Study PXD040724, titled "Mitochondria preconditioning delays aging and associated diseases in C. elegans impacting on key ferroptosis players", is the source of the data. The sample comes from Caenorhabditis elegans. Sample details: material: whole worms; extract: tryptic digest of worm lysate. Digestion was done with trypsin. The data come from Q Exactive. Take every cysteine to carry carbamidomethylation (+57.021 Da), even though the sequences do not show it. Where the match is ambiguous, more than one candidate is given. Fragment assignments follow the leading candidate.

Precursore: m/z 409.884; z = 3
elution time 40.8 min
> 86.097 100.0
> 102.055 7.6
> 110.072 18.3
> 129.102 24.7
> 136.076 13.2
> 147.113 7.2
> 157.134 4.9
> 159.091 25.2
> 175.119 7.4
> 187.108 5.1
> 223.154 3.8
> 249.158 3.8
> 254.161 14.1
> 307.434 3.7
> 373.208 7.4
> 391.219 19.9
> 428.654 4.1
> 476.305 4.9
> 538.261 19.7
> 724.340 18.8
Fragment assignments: 175.12 y1 +R | 538.26 y4 +EYA | 724.34 y5 +W | 254.16 b2 +RP | 391.22 b3 +H | 373.21 b3-H2O | 187.11 b3-H2O^2 | 86.10 Imm-L/I | 102.06 Imm-E | 110.07 Imm-H | 136.08 Imm-Y | 159.09 Imm-W
Assignment: RPHIWEYAR (secure)
Mods: none
Share of listed intensity explained: 82%
Cleavages seen: 5 of 8
Protein match: glutamate--tRNA ligase (ears-1, Q23315)
Position in protein: 413-421
Measured neutral mass: 1226.630 Da
Order taken from the database: R1-P2, E6-A8